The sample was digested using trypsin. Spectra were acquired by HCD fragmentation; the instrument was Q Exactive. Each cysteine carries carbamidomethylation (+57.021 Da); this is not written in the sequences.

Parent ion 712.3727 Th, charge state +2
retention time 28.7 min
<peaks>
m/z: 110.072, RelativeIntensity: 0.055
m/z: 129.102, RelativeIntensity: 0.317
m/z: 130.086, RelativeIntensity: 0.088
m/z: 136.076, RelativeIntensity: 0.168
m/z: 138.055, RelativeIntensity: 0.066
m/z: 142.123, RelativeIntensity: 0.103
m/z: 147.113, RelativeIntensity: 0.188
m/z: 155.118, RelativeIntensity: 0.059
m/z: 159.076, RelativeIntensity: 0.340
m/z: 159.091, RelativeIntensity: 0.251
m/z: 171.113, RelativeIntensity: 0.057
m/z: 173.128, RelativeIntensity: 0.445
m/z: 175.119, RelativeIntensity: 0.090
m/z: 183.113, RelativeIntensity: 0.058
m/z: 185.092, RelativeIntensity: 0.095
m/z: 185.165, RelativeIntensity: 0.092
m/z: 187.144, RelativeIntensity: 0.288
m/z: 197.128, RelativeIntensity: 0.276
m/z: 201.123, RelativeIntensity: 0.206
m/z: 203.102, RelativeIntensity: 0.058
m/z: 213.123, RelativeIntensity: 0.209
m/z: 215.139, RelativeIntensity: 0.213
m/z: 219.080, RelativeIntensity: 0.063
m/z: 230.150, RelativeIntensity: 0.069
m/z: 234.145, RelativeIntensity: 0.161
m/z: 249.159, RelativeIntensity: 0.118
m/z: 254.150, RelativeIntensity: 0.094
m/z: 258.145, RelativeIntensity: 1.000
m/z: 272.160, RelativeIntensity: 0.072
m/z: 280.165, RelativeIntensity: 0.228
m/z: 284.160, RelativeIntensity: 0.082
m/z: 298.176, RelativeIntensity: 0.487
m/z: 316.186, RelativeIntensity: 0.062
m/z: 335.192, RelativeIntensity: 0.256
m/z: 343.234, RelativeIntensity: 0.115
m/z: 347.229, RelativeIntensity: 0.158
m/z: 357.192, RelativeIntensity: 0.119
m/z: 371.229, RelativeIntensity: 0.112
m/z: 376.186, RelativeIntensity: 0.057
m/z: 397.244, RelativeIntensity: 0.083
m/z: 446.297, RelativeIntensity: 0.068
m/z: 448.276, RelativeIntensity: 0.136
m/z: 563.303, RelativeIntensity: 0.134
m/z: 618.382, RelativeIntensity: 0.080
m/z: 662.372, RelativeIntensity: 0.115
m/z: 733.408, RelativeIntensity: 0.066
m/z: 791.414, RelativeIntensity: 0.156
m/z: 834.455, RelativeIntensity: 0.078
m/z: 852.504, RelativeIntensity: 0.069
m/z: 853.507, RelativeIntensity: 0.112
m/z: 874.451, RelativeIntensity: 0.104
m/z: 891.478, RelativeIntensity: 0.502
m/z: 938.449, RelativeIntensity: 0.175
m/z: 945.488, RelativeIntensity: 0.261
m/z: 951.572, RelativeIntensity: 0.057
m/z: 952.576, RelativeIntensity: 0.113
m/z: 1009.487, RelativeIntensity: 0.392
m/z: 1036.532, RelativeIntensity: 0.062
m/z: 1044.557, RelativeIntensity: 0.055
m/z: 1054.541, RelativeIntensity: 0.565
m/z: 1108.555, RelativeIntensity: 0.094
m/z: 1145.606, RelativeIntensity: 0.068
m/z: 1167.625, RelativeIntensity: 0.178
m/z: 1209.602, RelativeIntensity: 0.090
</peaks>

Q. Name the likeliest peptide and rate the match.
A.
1. LTTVAM[+15.9949]EVDITSK (prob. 0.99)

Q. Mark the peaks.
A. b3-H2O at 298.18; y9 at 1009.49; y1-H2O at 129.10; a2 at 187.14; b2-H2O at 197.13; y9-CH4SO at 945.49; y3 at 335.19; b2 at 215.14; y1 at 147.11; y8 at 938.45; y2 at 234.15; y7 at 791.41; y4 at 448.28; y5 at 563.30; y6 at 662.37; y8-CH4SO at 874.45; internal TVA-H2O at 254.15; y10 at 1108.56; y11 at 1209.60; y1-NH3 at 130.09; b4-H2O at 397.24; internal TVA at 272.16; y11-CH4SO at 1145.61; b3 at 316.19; y10-CH4SO at 1044.56

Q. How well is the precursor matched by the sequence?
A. Against the calculated m/z of 712.3711, the error is +2.3 ppm.

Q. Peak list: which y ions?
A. y1, y2, y3, y4, y5, y6, y7, y8, y9, y10 and y11.